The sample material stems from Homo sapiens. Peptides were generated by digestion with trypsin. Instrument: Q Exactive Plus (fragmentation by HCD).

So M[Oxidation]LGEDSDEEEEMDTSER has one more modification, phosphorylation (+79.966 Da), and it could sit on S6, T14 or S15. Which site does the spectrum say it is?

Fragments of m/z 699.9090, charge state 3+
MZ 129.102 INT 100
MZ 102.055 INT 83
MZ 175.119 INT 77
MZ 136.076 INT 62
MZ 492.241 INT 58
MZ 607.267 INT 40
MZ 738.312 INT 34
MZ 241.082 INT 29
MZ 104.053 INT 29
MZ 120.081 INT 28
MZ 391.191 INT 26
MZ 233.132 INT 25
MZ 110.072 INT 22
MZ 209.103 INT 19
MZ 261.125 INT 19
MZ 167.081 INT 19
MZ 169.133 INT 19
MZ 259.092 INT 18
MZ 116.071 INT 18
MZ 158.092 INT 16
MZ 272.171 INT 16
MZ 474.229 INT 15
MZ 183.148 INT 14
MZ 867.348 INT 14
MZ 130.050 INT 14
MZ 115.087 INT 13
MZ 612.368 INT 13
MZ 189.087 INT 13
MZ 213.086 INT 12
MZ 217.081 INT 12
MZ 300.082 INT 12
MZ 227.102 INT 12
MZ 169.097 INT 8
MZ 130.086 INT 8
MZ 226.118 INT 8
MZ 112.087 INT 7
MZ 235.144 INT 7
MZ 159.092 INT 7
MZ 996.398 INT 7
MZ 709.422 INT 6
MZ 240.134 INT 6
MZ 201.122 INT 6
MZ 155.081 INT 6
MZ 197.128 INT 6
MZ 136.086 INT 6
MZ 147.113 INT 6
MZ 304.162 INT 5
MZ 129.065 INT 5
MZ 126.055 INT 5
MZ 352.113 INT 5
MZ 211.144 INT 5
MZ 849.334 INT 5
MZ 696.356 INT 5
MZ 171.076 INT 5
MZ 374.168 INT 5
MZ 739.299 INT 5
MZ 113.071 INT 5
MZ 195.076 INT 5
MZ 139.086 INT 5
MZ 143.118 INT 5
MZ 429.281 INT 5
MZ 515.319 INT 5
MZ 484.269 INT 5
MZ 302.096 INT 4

S6 carries the modification: M[Oxidation]LGEDS[Phospho]DEEEEMDTSER. Putting the modification on S6 matches y4 at 492.241, y5 at 607.267 and y6 at 738.312; putting it on T14 does not. Localization to S6 is in line with y4 at 492.241, y5 at 607.267 and y6 at 738.312; localization to S15 is not.

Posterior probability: 99%
Fragment annotation: 175.119 is y1, 304.162 is y2, 391.191 is y3, 492.241 is y4, 607.267 is y5, 738.312 is y6, 867.348 is y7, 996.398 is y8, 261.125 is b2, 158.092 is y1-NH3, 374.168 is y3-NH3, 474.229 is y4-H2O, 849.334 is y7-H2O, 197.128 is b2-CH4SO, 233.132 is a2, 302.096 is int GED, 102.055 is imm E, 104.053 is imm M, 112.087 is imm R-NH3